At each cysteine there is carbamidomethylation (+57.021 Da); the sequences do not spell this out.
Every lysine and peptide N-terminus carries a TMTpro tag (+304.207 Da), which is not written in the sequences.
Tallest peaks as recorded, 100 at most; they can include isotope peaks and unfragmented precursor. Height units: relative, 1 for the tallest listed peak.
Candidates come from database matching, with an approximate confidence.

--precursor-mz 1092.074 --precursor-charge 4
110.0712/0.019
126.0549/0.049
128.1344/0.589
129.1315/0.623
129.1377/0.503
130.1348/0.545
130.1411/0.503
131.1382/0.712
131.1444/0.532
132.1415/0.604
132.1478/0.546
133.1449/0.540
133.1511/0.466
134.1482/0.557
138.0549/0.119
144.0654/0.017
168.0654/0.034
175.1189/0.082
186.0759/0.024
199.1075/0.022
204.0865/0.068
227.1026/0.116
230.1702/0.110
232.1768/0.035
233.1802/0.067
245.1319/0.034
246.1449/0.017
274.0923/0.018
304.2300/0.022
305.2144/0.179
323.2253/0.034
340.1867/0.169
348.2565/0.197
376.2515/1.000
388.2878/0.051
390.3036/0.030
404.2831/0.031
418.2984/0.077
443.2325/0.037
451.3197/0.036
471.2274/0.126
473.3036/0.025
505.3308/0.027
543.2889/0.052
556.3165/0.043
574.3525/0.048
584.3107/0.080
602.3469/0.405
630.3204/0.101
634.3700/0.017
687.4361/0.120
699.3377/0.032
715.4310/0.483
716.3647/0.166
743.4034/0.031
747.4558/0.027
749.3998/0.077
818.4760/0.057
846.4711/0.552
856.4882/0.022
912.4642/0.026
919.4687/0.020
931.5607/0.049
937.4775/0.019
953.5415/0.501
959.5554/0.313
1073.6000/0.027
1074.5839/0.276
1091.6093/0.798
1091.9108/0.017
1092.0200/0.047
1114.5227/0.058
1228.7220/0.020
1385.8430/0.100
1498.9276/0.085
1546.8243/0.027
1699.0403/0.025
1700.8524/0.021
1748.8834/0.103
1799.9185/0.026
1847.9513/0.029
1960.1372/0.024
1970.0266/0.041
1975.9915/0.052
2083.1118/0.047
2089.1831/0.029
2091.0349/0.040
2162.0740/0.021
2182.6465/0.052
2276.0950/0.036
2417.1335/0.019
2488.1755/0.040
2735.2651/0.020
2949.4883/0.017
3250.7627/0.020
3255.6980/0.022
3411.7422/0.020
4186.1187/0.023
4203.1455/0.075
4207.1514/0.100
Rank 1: ISEN[+0.9840]YSDKSDVENADESSSSILKPLISPAAER, 99%
Mods: deamidation on N4
Chemical formula: C169[13C]21H309N41[15N]6O68
Calculated monoisotopic mass: 4364.2693 Da
Bond coverage: 22 of 31
Protein's organism: Rattus norvegicus
Order not shown by the fragments: S6-D7, S9-D10, E12-N13, S20-I21, P28-E31
Explained peaks:
m/z 128.13: reporter ion
m/z 129.13: reporter ion
m/z 129.14: reporter ion
m/z 130.13: reporter ion
m/z 130.14: reporter ion
m/z 131.14: reporter ion
m/z 131.14: reporter ion
m/z 132.14: reporter ion
m/z 132.15: reporter ion
m/z 133.14: reporter ion
m/z 133.15: reporter ion
m/z 134.15: reporter ion
m/z 175.12: y(1)
m/z 305.21: cleaved tag
m/z 390.30: a(1)
m/z 418.30: b(1)
m/z 505.33: b(2)
m/z 543.29: y(5)
m/z 630.32: y(6)
m/z 634.37: b(3)
m/z 743.40: y(7)
m/z 749.40: b(4)
m/z 856.49: y(8)
m/z 912.46: b(5)
m/z 953.54: y(9)
m/z 1114.52: b(7)
m/z 1385.84: y(10)
m/z 1498.93: y(11)
m/z 1546.82: b(8)
m/z 1699.04: y(13)
m/z 1748.88: b(10)
m/z 1847.95: b(11)
m/z 1960.14: y(16)
m/z 2089.18: y(17)
m/z 2091.03: b(13)
m/z 2162.07: b(14)

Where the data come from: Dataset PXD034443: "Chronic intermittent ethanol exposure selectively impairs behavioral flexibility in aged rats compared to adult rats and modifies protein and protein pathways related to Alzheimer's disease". Sample: Rattus norvegicus. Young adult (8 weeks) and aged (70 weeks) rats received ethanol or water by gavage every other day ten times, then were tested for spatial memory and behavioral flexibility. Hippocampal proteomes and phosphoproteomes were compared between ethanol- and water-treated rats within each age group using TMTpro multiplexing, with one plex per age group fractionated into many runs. The proteins underwent trypsin digestion. What were the spectra measured on? Q Exactive HF.